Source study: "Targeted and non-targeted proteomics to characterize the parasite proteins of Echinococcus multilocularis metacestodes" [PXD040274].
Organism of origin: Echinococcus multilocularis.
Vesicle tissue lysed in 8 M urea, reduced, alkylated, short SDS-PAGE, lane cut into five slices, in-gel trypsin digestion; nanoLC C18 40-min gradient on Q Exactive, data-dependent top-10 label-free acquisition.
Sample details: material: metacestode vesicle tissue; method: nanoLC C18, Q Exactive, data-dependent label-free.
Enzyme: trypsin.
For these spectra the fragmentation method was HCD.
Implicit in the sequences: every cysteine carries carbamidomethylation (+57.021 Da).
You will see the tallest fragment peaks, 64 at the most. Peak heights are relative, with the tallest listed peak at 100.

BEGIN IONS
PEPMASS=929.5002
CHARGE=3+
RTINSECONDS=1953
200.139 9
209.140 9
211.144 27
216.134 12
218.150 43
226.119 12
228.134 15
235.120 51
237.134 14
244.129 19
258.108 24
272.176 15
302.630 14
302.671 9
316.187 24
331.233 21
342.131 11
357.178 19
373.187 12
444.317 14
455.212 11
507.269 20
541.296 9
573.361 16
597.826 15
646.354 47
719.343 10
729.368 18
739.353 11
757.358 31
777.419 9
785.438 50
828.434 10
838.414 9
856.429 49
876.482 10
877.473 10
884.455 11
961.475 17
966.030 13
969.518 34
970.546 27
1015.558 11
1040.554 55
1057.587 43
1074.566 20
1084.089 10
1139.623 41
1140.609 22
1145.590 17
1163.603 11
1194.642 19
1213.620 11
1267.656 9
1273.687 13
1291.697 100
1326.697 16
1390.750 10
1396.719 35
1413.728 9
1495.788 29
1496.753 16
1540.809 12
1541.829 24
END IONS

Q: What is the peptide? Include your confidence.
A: GVSFTQHVLAVQEVPHSGKPDELLAK
Assignment confidence: 99%

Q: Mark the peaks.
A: y2 (218.150); y3 (331.233); y4 (444.317); y5 (573.361); y7 (785.438); y9 (970.546); y10 (1057.587); y11 (1194.642); y11++ (597.826); y12 (1291.697); y12++ (646.354); y13 (1390.750); y18++ (966.030); y19++ (1015.558); y20++ (1084.089); y24+++ (877.473); b3 (244.129); b7 (757.358); b8 (856.429); b9 (969.518); b10 (1040.554); b11 (1139.623); b13 (1396.719); b14 (1495.788); y2-H2O (200.139); y12-H2O (1273.687); b3-H2O (226.119); b4-H2O (373.187); b7-H2O (739.353); b8-H2O (838.414); a3 (216.134); a7 (729.368); a8 (828.434); int. HV-CO (209.140); int. VQ (228.134); int. PH (235.120); int. HV (237.134); int. QE (258.108); int. PDE (342.131); int. VQE (357.178); int. PDEL (455.212); int. PHSGK (507.269)